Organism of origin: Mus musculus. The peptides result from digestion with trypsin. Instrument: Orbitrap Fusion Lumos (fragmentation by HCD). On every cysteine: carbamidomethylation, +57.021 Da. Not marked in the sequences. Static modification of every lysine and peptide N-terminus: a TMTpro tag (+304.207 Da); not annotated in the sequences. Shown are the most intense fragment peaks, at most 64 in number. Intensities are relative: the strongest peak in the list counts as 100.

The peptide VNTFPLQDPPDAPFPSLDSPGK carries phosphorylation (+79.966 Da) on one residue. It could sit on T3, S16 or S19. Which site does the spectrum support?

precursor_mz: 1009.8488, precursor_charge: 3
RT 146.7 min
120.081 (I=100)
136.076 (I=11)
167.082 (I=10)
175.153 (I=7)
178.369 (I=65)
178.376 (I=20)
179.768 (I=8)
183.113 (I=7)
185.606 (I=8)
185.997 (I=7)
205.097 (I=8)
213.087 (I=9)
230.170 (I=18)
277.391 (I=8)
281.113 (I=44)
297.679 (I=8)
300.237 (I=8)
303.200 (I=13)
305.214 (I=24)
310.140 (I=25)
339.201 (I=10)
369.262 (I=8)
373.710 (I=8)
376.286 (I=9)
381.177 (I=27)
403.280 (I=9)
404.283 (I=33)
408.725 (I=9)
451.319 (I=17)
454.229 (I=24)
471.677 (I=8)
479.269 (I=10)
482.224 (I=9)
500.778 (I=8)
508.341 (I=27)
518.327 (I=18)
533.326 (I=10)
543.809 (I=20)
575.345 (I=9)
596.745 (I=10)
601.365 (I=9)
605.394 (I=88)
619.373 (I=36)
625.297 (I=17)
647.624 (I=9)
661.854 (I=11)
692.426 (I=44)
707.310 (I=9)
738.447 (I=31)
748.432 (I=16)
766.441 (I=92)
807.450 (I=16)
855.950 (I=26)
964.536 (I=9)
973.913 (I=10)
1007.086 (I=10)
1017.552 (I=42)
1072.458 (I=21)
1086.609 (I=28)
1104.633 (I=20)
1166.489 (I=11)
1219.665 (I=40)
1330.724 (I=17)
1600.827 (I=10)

With the modification on S16 there is a fit to y(4) at 692.426 and y(5) at 807.450; with it on S19 there is not. Ion(s) b(3) at 619.373, b(4) at 766.441 and b(8) at 1219.665: match for S16, no match for T3. Position of the modification: S16. Written out: VNTFPLQDPPDAPFPS[Phospho]LDSPGK.

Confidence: 0.99
Ions assigned: 120.081 is imm F, 213.087 is int DP, 303.200 is y(3)++, 305.214 is whole tag, 310.140 is int DPP, 339.201 is int PLQ, 376.286 is a(1), 381.177 is int PPDA, 404.283 is b(1), 451.319 is y(1), 454.229 is int PLQD, 508.341 is y(2), 518.327 is b(2), 543.809 is y(8)-H3PO4++, 601.365 is b(3)-H2O, 605.394 is y(3), 619.373 is b(3), 625.297 is int PPDAPF, 692.426 is y(4), 738.447 is a(4), 748.432 is b(4)-H2O, 766.441 is b(4), 807.450 is y(5), 855.950 is y(14)-H3PO4++, 1104.633 is b(7), 1219.665 is b(8), 1330.724 is y(10)-H3PO4